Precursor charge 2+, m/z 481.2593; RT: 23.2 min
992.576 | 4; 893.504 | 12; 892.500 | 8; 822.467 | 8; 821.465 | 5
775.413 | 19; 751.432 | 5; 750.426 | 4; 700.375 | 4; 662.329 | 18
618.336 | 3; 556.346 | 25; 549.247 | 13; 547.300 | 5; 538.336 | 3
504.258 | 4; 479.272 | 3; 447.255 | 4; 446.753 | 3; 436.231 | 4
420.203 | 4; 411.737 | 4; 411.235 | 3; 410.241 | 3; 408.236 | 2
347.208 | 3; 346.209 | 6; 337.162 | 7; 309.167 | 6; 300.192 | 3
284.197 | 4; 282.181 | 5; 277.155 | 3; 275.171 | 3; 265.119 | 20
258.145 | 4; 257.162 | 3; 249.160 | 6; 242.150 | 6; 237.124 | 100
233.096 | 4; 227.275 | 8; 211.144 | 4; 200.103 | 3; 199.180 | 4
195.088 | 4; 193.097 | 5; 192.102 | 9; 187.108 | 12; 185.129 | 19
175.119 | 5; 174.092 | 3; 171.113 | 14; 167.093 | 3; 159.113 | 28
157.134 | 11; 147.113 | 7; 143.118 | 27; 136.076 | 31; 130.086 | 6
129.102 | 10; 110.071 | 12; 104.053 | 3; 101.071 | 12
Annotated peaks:
- immonium M, 104.053
- a2, 159.113
- y1, 175.119
- b2, 187.108
- b3-H2O, 282.181
- b3, 300.192
- y3, 420.203
- y4, 549.247
- y5, 662.329
- y6, 775.413
Peptide matches:
1. SVLIENMR, 0.99
Modifications: none; Elemental formula: C40H72N12O13S; Intensity explained: 19%; Cleavages seen: 5 of 7; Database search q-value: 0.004; Specificity: one end was not made by the enzyme; Stretches of unproven order: S1-V2, N6-M7

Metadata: Digestion enzyme: trypsin. The experiment used HCD for fragmentation.